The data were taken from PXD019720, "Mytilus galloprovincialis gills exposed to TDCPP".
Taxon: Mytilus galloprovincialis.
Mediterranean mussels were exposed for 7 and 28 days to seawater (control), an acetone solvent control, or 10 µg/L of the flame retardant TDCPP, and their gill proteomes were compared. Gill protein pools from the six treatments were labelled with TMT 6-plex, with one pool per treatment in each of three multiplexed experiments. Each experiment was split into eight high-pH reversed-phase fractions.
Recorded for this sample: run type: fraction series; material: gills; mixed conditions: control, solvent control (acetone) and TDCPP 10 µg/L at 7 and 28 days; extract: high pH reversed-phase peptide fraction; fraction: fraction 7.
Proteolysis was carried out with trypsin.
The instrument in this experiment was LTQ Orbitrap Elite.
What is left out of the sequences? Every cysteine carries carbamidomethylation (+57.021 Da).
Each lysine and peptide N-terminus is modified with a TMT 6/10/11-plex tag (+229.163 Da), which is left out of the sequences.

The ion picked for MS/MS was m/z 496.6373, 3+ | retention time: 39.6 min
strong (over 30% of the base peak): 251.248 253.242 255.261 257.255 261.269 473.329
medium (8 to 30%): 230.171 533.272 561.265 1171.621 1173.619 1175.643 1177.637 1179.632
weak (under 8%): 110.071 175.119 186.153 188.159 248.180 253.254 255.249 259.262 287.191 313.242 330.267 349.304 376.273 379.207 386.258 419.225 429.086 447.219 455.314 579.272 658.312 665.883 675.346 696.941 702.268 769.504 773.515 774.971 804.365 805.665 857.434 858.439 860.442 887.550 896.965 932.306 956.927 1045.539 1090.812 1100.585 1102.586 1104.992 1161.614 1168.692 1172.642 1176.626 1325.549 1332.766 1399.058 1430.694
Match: GCNPKPK
Confidence in the match: probable, 90%
Molecular formula: C57[13C]12H117N14[15N]3O16S
Precursor error: +0.1 ppm
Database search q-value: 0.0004
Source protein: EF-hand domain-containing protein (MGAL_10B019605, A0A8B6G4C5)
Protein's organism: Mytilus galloprovincialis
Neutral mass: 1486.890 Da
Assigned peaks: {"tag ion": 230.171, "b1": 287.191, "y1": 376.273, "a2": 419.225, "b2": 447.219, "y2-H2O": 455.314, "y2": 473.329, "a3": 533.272, "b3": 561.265, "b4": 658.312}